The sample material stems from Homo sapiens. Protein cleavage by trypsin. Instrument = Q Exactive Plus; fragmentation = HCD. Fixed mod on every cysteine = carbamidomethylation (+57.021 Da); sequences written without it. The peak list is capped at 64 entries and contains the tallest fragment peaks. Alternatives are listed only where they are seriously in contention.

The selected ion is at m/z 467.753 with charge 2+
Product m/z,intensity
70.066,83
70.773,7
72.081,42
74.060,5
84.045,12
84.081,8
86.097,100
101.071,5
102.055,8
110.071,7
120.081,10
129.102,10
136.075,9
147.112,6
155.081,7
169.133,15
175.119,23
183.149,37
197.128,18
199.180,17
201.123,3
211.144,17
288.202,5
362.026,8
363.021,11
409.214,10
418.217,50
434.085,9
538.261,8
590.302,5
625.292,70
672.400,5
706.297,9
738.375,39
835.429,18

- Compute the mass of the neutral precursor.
  The calculation (m/z − 1.00728) × 2 returns 933.491 Da.

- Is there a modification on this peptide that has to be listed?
  The answer is no.

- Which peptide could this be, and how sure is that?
  1. VPLSAYER	firm

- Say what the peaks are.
  70.066 P immonium; 72.081 V immonium; 84.045 E-H2O immonium; 86.097 L/I immonium; 102.055 E immonium; 136.075 Y immonium; 169.133 a2; 175.119 y1; 183.149 internal PL-CO; 197.128 b2; 201.123 internal LS; 211.144 internal PL; 409.214 y7-H2O(2+); 418.217 y7(2+); 538.261 y4; 625.292 y5; 738.375 y6; 835.429 y7

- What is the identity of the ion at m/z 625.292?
  m/z 625.292: y5, the last 5 residues (SAYER), charge 1+.

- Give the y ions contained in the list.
  y1, y4, y5, y6 and y7.

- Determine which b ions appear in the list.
  b2.

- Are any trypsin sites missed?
  Zero missed sites.